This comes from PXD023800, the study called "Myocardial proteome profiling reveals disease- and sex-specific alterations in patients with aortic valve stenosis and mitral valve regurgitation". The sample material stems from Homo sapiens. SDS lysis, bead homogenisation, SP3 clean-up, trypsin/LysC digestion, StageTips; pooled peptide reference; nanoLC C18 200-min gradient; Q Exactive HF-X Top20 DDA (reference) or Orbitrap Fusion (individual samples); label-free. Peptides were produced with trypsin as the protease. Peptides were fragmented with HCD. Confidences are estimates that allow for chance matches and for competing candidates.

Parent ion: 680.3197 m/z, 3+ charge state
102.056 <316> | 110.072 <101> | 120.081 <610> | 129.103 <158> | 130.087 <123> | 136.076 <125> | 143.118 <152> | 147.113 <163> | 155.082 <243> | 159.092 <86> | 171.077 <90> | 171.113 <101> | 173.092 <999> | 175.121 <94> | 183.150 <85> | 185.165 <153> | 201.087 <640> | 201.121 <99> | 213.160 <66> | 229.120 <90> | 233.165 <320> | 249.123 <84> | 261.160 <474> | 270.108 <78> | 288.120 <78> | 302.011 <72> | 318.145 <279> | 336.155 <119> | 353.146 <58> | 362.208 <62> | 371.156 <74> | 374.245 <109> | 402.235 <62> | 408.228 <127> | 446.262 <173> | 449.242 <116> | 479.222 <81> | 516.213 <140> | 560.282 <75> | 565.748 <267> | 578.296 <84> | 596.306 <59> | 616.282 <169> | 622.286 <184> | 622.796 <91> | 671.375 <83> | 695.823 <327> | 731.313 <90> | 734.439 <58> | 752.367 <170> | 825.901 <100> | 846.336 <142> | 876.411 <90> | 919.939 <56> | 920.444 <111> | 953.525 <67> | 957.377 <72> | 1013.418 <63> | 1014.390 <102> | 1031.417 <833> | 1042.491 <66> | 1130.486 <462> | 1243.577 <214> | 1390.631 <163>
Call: AESTFLFLVGQDDHNW(diox)K
Confidence: 0.90
Modified residues: dioxidation on W16 | Formula: C92H131N23O30 | Calculated mass: 2037.9432 Da | Intensity explained: 81% | Precursor neutral mass: 2037.937 Da | Order not fixed by the main ion series: A1-E2, G10-Q11, N15-W16
Interpreted peaks:
imm. E	102.056
imm. H	110.072
imm. F	120.081
y1-H2O	129.103
y1-NH3	130.087
y1	147.113
imm. W	159.092
a2	173.092
int LV-CO	185.165
b2	201.087
int LV	213.160
int FL-CO	233.165
int TF	249.123
int FL	261.160
b3-H2O	270.108
b3	288.120
int STF-H2O	318.145
int STF	336.155
int TFL	362.208
b4-H2O	371.156
int LFL	374.245
int FLF	408.228
int STFL	449.242
y3	479.222
y8^2+	516.213
y9^2+	565.748
y4	616.282
y10^2+	622.286
y11^2+	695.823
y5	731.313
y12^2+	752.367
y13^2+	825.901
y6	846.336
y15^2+	919.939
y15^2+ isotope	920.444
y7-NH3	957.377
y8-H2O	1013.418
y8-NH3	1014.390
y8	1031.417
y9	1130.486
y10	1243.577
y11	1390.631